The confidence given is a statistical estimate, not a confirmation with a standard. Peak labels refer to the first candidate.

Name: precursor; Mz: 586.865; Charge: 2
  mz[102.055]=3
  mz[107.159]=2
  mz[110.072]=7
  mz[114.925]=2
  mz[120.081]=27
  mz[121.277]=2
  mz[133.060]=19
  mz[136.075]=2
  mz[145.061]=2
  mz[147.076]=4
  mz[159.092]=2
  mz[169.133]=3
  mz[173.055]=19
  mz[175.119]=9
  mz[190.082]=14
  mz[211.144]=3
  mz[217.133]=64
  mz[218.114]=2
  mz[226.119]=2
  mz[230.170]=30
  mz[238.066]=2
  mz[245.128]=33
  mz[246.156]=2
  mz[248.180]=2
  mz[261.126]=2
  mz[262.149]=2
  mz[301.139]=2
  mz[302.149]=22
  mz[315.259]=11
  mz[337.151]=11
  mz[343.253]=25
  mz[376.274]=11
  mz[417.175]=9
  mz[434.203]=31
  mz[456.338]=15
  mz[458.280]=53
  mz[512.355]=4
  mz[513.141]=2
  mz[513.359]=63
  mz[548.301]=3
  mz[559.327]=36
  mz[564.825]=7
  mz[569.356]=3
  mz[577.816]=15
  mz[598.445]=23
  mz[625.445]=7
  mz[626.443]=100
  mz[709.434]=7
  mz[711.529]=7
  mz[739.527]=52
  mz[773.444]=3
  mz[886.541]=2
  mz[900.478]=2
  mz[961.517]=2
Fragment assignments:
y1 133.060
y2 190.082
y3 337.151
y4 434.203
b1 343.253
b2 456.338
b3 513.359
b4 626.443
b5 739.527
y2-NH3 173.055
y4-NH3 417.175
a1 315.259
a4 598.445
a5 711.529
internal IP 211.144
internal PF-CO 217.133
internal PF 245.128
internal PFG 302.149
immonium F 120.081
intact tag 230.170
Assignment: (tmt)-ILGIIPFGN [very high, 99%]
PTMs: a TMT 6/10/11-plex tag on the N-terminus; Monoisotopic mass: 1171.7168 Da; Intensity explained: 73%; From protein: Toxic anion resistance protein (D0Y83_15550, A0A222ET88); Protein positions: 134-142

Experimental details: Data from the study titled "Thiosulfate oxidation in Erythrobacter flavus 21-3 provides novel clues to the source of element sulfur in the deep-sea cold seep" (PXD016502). The sample was prepared from Qipengyuania flava. Conditions of this sample: strain: 21-3; genome: CP032228; material: cells; genotype: wild type; medium: 2216E marine broth in artificial seawater. Digestion protease: trypsin. Fragmentation: HCD; instrument: Q Exactive Plus.